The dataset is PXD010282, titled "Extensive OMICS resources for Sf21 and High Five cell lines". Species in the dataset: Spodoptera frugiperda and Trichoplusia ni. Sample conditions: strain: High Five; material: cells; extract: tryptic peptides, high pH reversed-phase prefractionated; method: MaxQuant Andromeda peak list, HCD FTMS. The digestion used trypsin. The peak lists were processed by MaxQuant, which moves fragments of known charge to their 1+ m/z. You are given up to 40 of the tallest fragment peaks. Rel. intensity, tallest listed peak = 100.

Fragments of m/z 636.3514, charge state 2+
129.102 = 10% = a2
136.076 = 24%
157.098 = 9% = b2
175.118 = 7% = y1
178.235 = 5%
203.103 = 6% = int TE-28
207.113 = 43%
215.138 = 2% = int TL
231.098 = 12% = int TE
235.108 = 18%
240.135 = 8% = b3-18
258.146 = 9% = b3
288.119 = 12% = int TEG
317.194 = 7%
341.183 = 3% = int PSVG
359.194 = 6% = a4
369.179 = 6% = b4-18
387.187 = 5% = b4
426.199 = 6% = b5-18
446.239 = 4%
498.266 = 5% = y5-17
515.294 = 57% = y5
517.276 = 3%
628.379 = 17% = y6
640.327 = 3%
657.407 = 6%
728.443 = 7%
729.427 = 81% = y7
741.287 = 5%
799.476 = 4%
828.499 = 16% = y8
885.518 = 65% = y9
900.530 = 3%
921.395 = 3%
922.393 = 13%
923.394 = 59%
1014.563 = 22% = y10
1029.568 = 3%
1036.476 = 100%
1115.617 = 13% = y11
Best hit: GVTEGVTLPSVGR (confidence 0.99)
Formula: C54H94N16O19 | Mass error: +0.1 ppm | Cleavages seen: 8 of 12 | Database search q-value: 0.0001 | Neutral mass: 1270.688 Da